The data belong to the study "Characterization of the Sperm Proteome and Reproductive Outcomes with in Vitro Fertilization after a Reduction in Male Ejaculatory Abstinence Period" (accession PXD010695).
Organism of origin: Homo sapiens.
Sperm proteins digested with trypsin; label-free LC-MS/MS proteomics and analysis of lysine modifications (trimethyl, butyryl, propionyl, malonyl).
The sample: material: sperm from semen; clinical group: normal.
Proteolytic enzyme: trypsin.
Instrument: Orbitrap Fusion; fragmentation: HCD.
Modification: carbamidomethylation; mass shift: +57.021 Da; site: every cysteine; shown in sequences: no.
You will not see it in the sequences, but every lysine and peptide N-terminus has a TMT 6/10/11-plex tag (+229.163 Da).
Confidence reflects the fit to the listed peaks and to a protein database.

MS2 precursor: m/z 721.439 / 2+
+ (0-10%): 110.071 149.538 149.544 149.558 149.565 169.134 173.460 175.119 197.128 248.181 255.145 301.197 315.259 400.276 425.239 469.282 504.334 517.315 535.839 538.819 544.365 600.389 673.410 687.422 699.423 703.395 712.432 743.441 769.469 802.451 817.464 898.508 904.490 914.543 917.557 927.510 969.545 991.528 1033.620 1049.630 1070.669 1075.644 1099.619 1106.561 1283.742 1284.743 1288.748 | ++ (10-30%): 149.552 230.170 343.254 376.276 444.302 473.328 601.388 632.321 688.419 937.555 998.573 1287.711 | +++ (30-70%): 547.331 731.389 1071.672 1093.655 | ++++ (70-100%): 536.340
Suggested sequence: LTPVEEAPK - 99%
Mods: only the fixed ones
Explained intensity: 20%
Neutral mass: 1440.863 Da
Specificity: one end was not made by the enzyme
Order taken from the database: P3-V4
Explained peaks: intact tag = 230.170, a1+ = 315.259, b1+ = 343.254, y1+ = 376.276, b2+ = 444.302, y2+ = 473.328, y3+ = 544.365, y4+ = 673.410, prec-H2O++ = 712.432, b5+ = 769.469, y5+ = 802.451, b6+ = 898.508, b7+ = 969.545, y7+ = 998.573, y8+ = 1099.619